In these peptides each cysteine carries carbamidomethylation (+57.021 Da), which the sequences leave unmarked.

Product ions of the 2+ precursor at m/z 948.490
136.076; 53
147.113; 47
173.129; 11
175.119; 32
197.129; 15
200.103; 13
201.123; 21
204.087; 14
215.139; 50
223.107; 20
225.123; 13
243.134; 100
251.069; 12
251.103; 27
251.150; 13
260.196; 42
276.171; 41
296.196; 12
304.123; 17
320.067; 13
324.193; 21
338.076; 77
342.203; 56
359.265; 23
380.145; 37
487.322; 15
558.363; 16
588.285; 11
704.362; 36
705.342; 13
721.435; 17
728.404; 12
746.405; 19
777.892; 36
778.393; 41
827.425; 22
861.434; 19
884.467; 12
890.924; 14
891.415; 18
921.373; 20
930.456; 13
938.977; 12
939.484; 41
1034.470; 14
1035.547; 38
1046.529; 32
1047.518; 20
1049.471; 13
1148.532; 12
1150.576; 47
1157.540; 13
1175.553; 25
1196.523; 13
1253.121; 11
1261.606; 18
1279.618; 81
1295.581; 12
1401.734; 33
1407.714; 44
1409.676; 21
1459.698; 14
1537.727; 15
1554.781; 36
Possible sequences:
1. ELVFKEDGQEYAQVLK: 0.99
Calculated mass: 1894.9676 Da
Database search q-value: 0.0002
Order taken from the database: E1-L2, G8-Q9
Identified fragments: [(136.08, "imm Y"), (147.11, "y1"), (200.10, "AQ internal"), (215.14, "a2"), (225.12, "b2-H2O"), (243.13, "b2"), (260.20, "y2"), (276.17, "FK internal"), (324.19, "b3-H2O"), (342.20, "b3"), (359.27, "y3"), (487.32, "y4"), (558.36, "y5"), (588.29, "b10++"), (704.36, "y12++"), (705.34, "b12++"), (721.44, "y6"), (728.40, "b6-H2O"), (746.41, "b6"), (777.89, "y13++"), (778.39, "y13++ isotope"), (827.43, "y14++"), (861.43, "b7"), (939.48, "prec-H2O++"), (1035.55, "y9"), (1046.53, "b9"), (1150.58, "y10"), (1157.54, "b10-H2O"), (1175.55, "b10"), (1261.61, "y11-H2O"), (1279.62, "y11"), (1407.71, "y12"), (1409.68, "b12"), (1537.73, "b13"), (1554.78, "y13")]

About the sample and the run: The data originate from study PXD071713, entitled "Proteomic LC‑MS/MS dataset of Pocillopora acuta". Organism of origin: Pocillopora acuta. Sample details: material: whole larvae (pool of 10); time: planula larva. enzyme=trypsin. Tandem mass spectra were obtained on Q Exactive HF by means of HCD fragmentation.